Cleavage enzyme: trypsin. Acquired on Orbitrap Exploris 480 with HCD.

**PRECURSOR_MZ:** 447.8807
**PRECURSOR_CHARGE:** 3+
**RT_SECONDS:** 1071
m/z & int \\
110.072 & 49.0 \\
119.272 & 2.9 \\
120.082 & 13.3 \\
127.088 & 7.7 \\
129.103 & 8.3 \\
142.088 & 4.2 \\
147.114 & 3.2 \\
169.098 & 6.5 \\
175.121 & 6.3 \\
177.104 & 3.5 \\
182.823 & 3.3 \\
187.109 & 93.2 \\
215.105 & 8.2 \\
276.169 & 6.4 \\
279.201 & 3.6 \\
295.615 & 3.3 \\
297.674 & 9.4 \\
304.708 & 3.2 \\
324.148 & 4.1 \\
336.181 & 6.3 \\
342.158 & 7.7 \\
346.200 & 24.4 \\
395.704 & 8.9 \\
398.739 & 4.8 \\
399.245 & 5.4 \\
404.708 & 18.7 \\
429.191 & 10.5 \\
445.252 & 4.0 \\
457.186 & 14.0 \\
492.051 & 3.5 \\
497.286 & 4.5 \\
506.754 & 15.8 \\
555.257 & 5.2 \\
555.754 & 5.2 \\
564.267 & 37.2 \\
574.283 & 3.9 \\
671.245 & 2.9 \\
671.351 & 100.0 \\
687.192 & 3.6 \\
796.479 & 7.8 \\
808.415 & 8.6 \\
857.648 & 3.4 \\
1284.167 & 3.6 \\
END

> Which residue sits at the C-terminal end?
Arginine (R)

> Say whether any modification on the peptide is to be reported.
Nope.

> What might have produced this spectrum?
DVDGFHPENVGR
Estimated probability: 0.99

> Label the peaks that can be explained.
y1 (175.12), y4 (445.25), y5 (574.28), y6 (671.35), y6 2+ (336.18), y7 (808.42), y7 2+ (404.71), y9 2+ (506.75), y10 2+ (564.27), b2 (215.11), b10 2+ (555.75), y7-H2O 2+ (395.70), y10-H2O 2+ (555.26), a2 (187.11), internal-GFH (342.16), internal-DGFH (457.19), imm. H (110.07), imm. F (120.08)

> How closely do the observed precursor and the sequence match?
The computed m/z is 447.8776; the error is therefore +7.0 ppm.

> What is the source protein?
Bifunctional protein FolD (folD, A0A4P6HHD9, Solidesulfovibrio carbinolicus), residues 117 to 128.